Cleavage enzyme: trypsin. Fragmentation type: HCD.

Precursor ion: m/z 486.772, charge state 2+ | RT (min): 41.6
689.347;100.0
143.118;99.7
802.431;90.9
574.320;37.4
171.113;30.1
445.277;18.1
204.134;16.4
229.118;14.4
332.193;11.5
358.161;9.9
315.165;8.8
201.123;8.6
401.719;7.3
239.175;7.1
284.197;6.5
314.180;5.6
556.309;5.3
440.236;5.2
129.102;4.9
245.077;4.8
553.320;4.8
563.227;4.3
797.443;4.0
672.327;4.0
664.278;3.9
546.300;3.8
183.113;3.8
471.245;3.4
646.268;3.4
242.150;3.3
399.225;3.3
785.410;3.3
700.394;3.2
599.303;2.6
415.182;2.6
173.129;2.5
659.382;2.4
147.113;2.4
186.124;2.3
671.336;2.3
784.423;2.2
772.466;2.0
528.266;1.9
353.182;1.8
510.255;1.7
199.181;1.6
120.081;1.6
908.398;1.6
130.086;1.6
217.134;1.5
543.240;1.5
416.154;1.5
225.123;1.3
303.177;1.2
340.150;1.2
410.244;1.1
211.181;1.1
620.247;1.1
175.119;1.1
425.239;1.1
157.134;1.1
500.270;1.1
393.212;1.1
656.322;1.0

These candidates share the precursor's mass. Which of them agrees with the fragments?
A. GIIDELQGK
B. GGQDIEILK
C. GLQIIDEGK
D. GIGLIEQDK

Choice A (GIIDELQGK). Matched b and y fragment ions: 12 for A, 1 for B, 5 for C and 4 for D.

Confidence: firm
Assignments:
y1 147.113
y2 204.134
y3 332.193
y4 445.277
y5 574.320
y6 689.347
y7 802.431
y7++ 401.719
b2 171.113
b3 284.197
b4 399.225
b5 528.266
y1-H2O 129.102
y1-NH3 130.086
y2-H2O 186.124
y3-H2O 314.180
y3-NH3 315.165
y5-H2O 556.309
y6-H2O 671.336
y6-NH3 672.327
y7-H2O 784.423
y7-NH3 785.410
b5-H2O 510.255
a2 143.118
a5 500.270
internal ID-CO 201.123
internal ID 229.118
internal LQ 242.150
internal DE 245.077
internal IDE-H2O 340.150
internal IDE 358.161
internal IIDE 471.245